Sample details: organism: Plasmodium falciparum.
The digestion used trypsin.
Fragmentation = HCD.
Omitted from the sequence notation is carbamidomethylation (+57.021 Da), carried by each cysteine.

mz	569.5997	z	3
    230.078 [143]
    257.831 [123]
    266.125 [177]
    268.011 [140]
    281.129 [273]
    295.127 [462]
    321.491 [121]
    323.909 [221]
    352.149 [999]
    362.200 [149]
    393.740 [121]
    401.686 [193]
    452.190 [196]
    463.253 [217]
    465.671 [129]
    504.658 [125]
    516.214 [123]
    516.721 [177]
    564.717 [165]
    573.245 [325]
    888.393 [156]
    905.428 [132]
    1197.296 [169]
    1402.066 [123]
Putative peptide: HQGEHNVNDNVTSQK [99%]
Modifications: none | Calculated monoisotopic mass: 1705.7768 Da | Measured neutral mass: 1705.777 Da | Order taken from the database: H1-Q2, G3-E4, N8-D9, S13-K15
Peaks accounted for: 362.200: y3; 463.253: y4; 905.428: y8; 266.125: b2; 452.190: b4; 295.127: b5(2+); 352.149: b6(2+); 401.686: b7(2+); 516.214: b9(2+); 573.245: b10(2+); 888.393: y8-NH3; 564.717: b10-NH3(2+); 230.078: int(ND)